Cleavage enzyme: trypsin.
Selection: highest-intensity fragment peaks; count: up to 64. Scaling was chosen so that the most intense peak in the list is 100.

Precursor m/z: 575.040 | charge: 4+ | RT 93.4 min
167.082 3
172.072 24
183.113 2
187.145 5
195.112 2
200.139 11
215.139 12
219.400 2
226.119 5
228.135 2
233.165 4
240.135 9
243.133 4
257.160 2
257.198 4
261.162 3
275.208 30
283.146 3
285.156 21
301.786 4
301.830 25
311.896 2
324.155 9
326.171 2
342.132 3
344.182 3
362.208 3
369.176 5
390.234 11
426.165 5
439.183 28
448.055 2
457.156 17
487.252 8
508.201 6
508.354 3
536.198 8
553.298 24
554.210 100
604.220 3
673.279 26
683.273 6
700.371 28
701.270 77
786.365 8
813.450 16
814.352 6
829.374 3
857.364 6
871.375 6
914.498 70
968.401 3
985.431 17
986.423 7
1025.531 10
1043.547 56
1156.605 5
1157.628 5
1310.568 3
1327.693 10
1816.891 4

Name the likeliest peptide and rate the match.
- GVPPEDDFLGNLETLFYDKK	99%

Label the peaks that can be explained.
275.208  y2
390.234  y3
553.298  y4
700.371  y5
813.450  y6
914.498  y7
1043.547  y8
1327.693  y11
857.364  b8
257.198  y2-H2O
1025.531  y8-H2O
829.374  a8
285.156  int(LGN)
324.155  int(PPE)
326.171  int(LET-H2O)
342.132  int(PED)
344.182  int(LET)
362.208  int(TLF)
426.165  int(FYD)
439.183  int(PPED)
457.156  int(PEDD)
554.210  int(PPEDD)
604.220  int(PEDDF)